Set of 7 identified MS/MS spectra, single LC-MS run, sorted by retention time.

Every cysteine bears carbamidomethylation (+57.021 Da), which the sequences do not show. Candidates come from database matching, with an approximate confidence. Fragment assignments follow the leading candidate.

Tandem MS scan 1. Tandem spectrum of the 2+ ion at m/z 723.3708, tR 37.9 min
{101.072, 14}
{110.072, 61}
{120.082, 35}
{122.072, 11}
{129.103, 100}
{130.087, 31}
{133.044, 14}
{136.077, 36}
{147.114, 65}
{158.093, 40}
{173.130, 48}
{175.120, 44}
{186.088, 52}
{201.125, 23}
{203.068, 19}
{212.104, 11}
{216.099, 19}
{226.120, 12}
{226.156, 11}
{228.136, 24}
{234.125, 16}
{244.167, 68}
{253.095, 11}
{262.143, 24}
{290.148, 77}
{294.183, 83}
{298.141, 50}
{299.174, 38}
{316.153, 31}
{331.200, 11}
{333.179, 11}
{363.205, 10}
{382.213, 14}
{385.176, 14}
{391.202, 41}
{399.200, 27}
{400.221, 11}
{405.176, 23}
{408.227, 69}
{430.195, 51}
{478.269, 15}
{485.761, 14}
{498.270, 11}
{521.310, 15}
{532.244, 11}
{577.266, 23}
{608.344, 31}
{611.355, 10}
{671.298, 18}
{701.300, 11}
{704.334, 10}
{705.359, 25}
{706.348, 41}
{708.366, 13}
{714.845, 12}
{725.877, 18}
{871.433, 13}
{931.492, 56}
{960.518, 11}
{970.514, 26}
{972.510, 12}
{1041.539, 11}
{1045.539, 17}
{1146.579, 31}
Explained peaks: 175.12 y1 +R | 290.15 y2 +D | 405.18 y3 +D | 931.49 y8 | 1045.54 y9 +N | 1146.58 y10 +T | 186.09 b2 +NA | 299.17 b3 +L | 400.22 b4 +T | 382.21 b4-H2O | 158.09 a2
Potential peptides:
- NALTNPSLTKDDR as its M+1 isotope: 90%
Mods: none
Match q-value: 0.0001

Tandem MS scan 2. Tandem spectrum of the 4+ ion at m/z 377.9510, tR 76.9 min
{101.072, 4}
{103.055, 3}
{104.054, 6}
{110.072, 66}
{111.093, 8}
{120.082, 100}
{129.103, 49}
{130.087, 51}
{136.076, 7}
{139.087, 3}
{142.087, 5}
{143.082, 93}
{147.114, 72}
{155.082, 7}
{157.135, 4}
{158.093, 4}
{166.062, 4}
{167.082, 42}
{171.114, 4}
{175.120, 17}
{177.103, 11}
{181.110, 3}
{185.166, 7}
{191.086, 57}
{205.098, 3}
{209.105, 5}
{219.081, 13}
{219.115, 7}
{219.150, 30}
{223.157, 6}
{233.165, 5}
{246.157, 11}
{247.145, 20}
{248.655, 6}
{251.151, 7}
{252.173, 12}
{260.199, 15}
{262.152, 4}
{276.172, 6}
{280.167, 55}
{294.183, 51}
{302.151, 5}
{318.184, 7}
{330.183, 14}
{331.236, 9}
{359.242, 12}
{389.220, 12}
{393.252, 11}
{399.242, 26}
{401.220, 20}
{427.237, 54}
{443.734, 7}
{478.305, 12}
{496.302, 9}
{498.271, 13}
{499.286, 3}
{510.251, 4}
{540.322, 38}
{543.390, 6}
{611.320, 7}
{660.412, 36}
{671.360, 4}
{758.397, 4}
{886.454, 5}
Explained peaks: 175.12 y1 +R | 246.16 y2 +A | 359.24 y3 +I | 496.30 y4 +H | 248.66 y4++ | 758.40 y6 +FD | 886.45 y8 +GA | 443.73 y8++ | 155.08 b2 +PG | 302.15 b3 +F | 510.25 b5 +AH | 158.09 y1-NH3 | 389.22 int(LGAF) | 110.07 immonium H | 120.08 immonium F
Potential peptides:
- PGFAHLGAFDHIAR: 99%
Mods: none
Precursor error: +4.3 ppm
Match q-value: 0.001

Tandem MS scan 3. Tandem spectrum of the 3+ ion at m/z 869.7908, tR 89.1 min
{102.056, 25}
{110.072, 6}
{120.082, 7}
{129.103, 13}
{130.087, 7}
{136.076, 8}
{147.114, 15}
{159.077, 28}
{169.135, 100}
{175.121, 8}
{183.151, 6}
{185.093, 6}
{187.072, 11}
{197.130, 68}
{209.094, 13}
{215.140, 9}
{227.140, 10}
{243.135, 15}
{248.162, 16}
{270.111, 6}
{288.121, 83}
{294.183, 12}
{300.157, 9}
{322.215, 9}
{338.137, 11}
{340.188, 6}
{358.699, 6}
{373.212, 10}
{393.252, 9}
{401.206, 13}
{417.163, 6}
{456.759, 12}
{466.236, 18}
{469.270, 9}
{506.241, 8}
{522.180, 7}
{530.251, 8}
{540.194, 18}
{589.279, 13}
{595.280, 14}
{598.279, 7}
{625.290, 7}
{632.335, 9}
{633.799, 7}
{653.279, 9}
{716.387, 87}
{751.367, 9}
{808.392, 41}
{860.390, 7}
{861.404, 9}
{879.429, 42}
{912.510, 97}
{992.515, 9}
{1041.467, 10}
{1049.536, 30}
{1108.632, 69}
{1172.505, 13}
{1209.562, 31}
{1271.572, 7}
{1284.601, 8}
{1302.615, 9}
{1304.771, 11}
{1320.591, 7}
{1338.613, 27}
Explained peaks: 147.11 y1 +K | 248.16 y2 +T | 716.39 y6 | 358.70 y6++ | 912.51 y8 +PV | 456.76 y8++ | 1108.63 y10 +PV | 1302.62 b12 | 129.10 y1-H2O | 130.09 y1-NH3 | 209.09 b2-H2O | 338.14 b3-H2O | 540.19 b5-H2O | 653.28 b6-H2O | 1284.60 b12-H2O | 102.06 a1 | 294.18 int(PVP) | 340.19 int(PIE) | 393.25 int(PVPV)
Potential peptides:
- EPESDIKETTTAPVPVPVPIEETK as its M+1 isotope: 90%
Mods: none
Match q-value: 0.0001

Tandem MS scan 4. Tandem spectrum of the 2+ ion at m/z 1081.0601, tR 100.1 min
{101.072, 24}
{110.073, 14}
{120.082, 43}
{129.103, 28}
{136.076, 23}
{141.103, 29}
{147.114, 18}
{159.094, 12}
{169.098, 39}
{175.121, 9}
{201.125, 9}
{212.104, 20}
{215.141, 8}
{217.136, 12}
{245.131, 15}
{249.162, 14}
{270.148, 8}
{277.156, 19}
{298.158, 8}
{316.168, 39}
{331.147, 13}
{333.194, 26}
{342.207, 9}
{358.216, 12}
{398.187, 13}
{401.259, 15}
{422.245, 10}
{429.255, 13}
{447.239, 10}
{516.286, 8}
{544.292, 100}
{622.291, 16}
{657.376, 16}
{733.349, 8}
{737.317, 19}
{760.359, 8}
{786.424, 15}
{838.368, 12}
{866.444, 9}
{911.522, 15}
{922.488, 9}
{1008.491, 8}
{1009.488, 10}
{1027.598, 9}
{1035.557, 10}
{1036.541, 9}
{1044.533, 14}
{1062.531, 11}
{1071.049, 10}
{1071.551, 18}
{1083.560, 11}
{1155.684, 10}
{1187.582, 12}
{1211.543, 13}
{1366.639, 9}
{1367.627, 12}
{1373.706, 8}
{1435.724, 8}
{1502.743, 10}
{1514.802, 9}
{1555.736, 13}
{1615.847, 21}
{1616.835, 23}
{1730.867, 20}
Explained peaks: 147.11 y1 +K | 333.19 y2 +W | 447.24 y3 +N | 544.29 y4 +P | 657.38 y5 +L | 786.42 y6 +E | 1027.60 y8 +KI | 1155.68 y9 +K | 1514.80 y12 +DED | 1730.87 y14 +SE | 922.49 y15++ +L | 1044.53 y17++ +PF | 169.10 b2 +AP | 316.17 b3 +F | 429.26 b4 +L | 516.29 b5 +S | 760.36 b7 +ED | 1373.71 b12 | 1502.74 b13 +E | 1615.85 b14 +L | 129.10 y1-H2O | 1035.56 y17-H2O++ | 298.16 b3-H2O | 622.29 b11-NH3++ | 141.10 a2 | 401.26 a4 | 1071.05 precursor-H2O++ | 1071.55 precursor-NH3++ | 201.13 int(LS) | 212.10 int(PN) | 217.14 int(PF-CO) | 245.13 int(PF) | 358.22 int(PFL) | 398.19 int(PNW) | 120.08 immonium F | 159.09 immonium W
Potential peptides:
- APFLSEDEDKKIELPNWK as its M+2 isotope: 99%
Mods: none
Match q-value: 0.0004

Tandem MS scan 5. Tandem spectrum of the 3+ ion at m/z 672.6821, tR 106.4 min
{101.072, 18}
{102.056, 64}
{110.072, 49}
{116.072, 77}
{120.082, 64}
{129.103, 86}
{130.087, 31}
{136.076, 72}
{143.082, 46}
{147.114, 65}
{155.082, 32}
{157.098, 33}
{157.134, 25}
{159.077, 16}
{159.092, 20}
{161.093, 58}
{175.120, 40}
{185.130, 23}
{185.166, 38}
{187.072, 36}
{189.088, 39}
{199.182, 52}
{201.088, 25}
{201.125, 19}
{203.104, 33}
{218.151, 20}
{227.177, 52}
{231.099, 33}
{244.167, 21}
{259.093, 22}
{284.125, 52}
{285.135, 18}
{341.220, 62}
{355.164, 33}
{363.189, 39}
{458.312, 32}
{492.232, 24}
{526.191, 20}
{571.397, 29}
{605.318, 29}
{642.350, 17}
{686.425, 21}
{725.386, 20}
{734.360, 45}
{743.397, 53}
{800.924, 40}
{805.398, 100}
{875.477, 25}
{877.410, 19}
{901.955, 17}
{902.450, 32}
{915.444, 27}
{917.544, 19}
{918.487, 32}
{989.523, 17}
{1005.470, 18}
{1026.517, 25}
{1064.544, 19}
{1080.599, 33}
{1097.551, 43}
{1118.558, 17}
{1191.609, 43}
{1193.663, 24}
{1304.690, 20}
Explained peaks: 147.11 y1 +K | 363.19 y3 +TD | 492.23 y4 +E | 605.32 y5 +I | 734.36 y6 +E | 805.40 y7 +A | 918.49 y8 +I | 989.52 y9 +A | 1118.56 y10 +E | 642.35 b6 | 743.40 b7 +T | 1026.52 b10 +PGE | 1097.55 b11 +A | 129.10 y1-H2O | 130.09 y1-NH3 | 725.39 b7-H2O | 284.13 int(PGE) | 355.16 int(PGEA) | 102.06 immonium E
Potential peptides:
- KVGDELTPGEAIAEIETDK as its M+1 isotope: 99%
Mods: none
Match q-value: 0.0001

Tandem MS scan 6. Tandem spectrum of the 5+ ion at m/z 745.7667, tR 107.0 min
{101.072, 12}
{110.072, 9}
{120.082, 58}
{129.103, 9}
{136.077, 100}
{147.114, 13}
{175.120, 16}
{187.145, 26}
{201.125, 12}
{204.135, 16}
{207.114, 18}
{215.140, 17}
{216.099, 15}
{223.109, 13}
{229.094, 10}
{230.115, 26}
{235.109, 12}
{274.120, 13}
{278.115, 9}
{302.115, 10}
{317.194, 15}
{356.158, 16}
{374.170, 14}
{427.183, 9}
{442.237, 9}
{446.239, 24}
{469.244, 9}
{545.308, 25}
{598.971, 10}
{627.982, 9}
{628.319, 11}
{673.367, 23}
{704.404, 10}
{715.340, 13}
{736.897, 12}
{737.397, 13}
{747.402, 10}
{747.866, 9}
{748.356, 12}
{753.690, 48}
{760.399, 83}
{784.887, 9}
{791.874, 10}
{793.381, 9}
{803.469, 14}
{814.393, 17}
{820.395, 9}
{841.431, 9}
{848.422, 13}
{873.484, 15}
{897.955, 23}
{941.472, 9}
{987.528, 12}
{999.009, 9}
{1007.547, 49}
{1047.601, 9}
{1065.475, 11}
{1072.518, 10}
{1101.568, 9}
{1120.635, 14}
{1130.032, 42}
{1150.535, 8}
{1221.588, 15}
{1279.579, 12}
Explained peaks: 175.12 y1 +R | 317.19 y3 +AA | 446.24 y4 +E | 545.31 y5 +V | 673.37 y6 +Q | 760.40 y7 +S | 873.48 y8 +L | 987.53 y9 +N | 1101.57 y10 +N | 791.87 b13++ | 848.42 b14++ +L | 897.96 b15++ +V | 598.97 b15+++ | 941.47 b16++ +S | 627.98 b16+++ | 1072.52 b18++ +FD | 1130.03 b19++ +D | 753.69 b19+++ | 820.40 b21+++ +IS | 1221.59 b21-NH3++ | 201.13 int(IS) | 207.11 int(SF-CO) | 216.10 int(SQ) | 229.09 int(NN) | 235.11 int(SF) | 278.12 int(YN) | 101.07 immonium Q | 110.07 immonium H | 120.08 immonium F | 136.08 immonium Y | 628.32 b16+++ isotope
Potential peptides:
- GRLDSYENHQRPELVSFDDISYNNLSQVEAAR as its M+2 isotope: 98%
Mods: none
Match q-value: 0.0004

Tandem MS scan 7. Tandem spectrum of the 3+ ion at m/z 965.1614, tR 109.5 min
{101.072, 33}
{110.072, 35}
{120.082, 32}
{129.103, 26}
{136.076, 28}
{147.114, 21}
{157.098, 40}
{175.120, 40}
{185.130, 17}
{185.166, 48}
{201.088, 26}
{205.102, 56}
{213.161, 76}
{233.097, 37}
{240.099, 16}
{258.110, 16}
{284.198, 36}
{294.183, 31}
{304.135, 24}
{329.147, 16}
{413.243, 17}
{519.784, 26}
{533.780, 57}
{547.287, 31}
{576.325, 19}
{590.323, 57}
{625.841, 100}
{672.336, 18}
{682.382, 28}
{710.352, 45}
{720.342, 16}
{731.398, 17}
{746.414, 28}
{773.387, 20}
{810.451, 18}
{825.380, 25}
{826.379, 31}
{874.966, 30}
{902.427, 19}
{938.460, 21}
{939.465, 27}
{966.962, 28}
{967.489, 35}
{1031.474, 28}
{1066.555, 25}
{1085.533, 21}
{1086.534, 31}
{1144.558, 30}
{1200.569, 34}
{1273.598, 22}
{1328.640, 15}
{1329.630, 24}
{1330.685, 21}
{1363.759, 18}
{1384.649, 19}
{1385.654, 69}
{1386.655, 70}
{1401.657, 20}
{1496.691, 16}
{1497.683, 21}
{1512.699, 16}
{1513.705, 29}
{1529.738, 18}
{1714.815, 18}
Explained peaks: 147.11 y1 +K | 294.18 y2 +F | 672.34 y5 +SYQ | 773.39 y6 +T | 902.43 y7 +E | 1031.47 y8 +E | 1144.56 y9 +L | 1273.60 y10 +E | 1401.66 y11 +Q | 1529.74 y12 +Q | 1330.69 y23++ | 233.10 b2 +TM | 304.14 b3 +A | 731.40 b7 | 1066.56 b10 +PTH | 533.78 b10++ | 590.32 b11++ +L | 625.84 b12++ +A | 1363.76 b13 +I | 682.38 b13++ | 746.41 b14++ +Q | 810.45 b15++ +Q | 874.97 b16++ +E | 129.10 y1-H2O | 1384.65 y11-NH3 | 1512.70 y12-NH3 | 205.10 a2 | 185.13 int(LA) | 240.10 int(QE-H2O) | 258.11 int(QE) | 101.07 immonium Q | 110.07 immonium H | 120.08 immonium F | 136.08 immonium Y | 1385.65 y11-NH3 isotope | 1386.66 y11-NH3 2nd isotope | 1513.71 y12-NH3 isotope
Potential peptides:
- TMAASLRPTHLAIQQELEETSYQFK as its M+1 isotope: 99%
Mods: none
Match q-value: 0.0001

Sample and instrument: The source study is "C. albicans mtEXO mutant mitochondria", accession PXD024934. The sample comes from Candida albicans. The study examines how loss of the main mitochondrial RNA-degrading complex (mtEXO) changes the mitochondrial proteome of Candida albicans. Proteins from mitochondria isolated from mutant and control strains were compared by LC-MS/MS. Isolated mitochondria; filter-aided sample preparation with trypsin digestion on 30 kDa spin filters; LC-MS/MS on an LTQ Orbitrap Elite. Experimental condition: material: isolated mitochondria; extract: FASP trypsin digest. Digest: trypsin. The mass spectrometer used was LTQ Orbitrap Elite, with HCD as the fragmentation method.